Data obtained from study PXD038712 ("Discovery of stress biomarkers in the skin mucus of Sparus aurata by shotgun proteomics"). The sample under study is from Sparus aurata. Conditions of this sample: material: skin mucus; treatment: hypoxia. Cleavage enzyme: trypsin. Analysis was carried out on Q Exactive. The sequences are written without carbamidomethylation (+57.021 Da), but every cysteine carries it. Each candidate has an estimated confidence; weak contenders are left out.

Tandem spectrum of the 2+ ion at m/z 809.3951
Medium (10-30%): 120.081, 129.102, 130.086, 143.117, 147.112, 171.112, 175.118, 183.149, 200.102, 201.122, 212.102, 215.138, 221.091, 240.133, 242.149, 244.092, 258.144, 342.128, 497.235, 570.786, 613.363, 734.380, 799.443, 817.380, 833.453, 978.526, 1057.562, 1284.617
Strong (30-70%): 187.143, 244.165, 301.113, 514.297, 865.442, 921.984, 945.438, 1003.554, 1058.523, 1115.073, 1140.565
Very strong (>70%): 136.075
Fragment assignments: y1 +K = 147.11, y2 +P = 244.17, y6 = 613.36, y7 +W = 799.44, y10 +PED = 1140.57, y10++ = 570.79, y12 +GS = 1284.62, b2 +GL = 171.11, y1-H2O = 129.10, y1-NH3 = 130.09, a2 = 143.12, int. GAL = 242.15, int. PED = 342.13, imm Y = 136.08
Proposed peptide: GLYGSPEDWGALQPK (confidence 0.99)
Elemental formula: C74H108N18O23; Monoisotopic mass: 1616.7835 Da; Mass error: -4.8 ppm; Matched intensity: 36%; Cleavages seen: 7 of 14; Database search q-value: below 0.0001; Source protein: Beta/gamma crystallin 'Greek key' domain-containing protein (A0A671WFE3); Position in protein: 365-379; Protein's organism: Sparus aurata; Order not fixed by the main ion series: G1-L2, G4-S5, P6-D8, G10-Q13